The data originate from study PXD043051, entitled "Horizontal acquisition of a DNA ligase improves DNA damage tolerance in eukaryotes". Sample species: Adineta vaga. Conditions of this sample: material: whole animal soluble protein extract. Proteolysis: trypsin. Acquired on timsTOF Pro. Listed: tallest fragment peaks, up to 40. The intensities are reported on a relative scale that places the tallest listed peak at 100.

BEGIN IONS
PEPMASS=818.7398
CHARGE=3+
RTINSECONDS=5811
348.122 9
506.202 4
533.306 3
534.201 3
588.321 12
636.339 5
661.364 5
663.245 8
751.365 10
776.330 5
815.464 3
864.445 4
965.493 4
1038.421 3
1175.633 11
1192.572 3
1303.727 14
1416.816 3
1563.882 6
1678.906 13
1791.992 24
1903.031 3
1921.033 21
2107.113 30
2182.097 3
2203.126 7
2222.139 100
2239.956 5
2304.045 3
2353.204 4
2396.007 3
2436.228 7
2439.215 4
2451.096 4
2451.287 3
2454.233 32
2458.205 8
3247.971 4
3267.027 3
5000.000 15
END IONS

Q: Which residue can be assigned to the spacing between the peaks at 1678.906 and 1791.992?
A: They sit 113.086 apart, and that matches leucine or isoleucine (L/I) (residue mass 113.084).

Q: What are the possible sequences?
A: {"TMDWELDFLKPLTIDVDFQK": 0.90}

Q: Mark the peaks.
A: y5+ 636.339, y6+ 751.365, y7+ 864.445, y8+ 965.493, y10+ 1175.633, y10++ 588.321, y11+ 1303.727, y12+ 1416.816, y13+ 1563.882, y14+ 1678.906, y15+ 1791.992, y16+ 1921.033, y17+ 2107.113, y18+ 2222.139, b3+ 348.122, b4+ 534.201, b5+ 663.245, b6+ 776.330, b8+ 1038.421, y16-H2O+ 1903.031, precursor+ 2454.233

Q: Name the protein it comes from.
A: Uncharacterized protein (EDS130_LOCUS27859, A0A814ZWE2, Adineta ricciae), residues 198 to 217; the same sequence is also encoded elsewhere (other genes: 11).

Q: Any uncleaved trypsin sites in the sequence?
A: None.